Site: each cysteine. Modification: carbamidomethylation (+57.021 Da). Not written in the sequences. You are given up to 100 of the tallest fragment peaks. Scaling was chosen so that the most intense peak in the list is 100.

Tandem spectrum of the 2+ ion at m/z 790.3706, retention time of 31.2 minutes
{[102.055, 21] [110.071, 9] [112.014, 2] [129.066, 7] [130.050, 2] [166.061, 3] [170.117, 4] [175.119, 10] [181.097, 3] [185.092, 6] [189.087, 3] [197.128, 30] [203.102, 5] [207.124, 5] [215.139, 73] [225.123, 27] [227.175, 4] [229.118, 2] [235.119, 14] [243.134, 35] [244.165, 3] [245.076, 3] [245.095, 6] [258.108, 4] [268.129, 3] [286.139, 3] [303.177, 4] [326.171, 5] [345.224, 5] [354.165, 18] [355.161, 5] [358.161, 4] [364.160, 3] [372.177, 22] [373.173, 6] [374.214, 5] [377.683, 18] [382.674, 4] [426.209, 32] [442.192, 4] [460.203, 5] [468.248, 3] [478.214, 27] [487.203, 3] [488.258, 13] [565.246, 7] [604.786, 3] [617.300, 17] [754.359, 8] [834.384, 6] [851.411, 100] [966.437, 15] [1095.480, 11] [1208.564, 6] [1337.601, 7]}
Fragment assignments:
  175.119 y1 +R
  303.177 y3 +GA
  374.214 y4 +A
  488.258 y5 +N
  617.300 y6 +E
  754.359 y7 +H
  377.683 y7^2+
  851.411 y8 +P
  426.209 y8^2+
  966.437 y9 +D
  1095.480 y10 +E
  1208.564 y11 +L
  604.786 y11^2+
  1337.601 y12 +E
  243.134 b2 +EI
  372.177 b3 +E
  834.384 y8-NH3
  225.123 b2-H2O
  354.165 b3-H2O
  102.055 a1
  215.139 a2
  129.066 internal-AG
  207.124 internal-PH-CO
  235.119 internal-PH
  245.076 internal-ED
  358.161 internal-LED
  364.160 internal-PHE
  487.203 internal-ELED
  110.071 imm(H)
Rank 1: EIELEDPHENAGAR
Est. probability: 0.99
Modified residues: none | Formula: C65H102N20O26 | Calculated monoisotopic mass: 1578.7274 Da | Intensity explained: 76% | Cleavages seen: 11 of 13 | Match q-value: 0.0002 | Species: Synechococcus sp. | Measured neutral mass: 1578.727 Da

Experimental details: Organism: Synechococcus elongatus PCC 7942 = FACHB-805. The sample: strain: PCC 7942; material: isolated thylakoid membranes; genotype: wild type; medium: BG11; treatment: growth light (40 µmol photons m-2 s-1); time: 14 days. Proteins were digested with trypsin. The spectra were recorded on Q Exactive.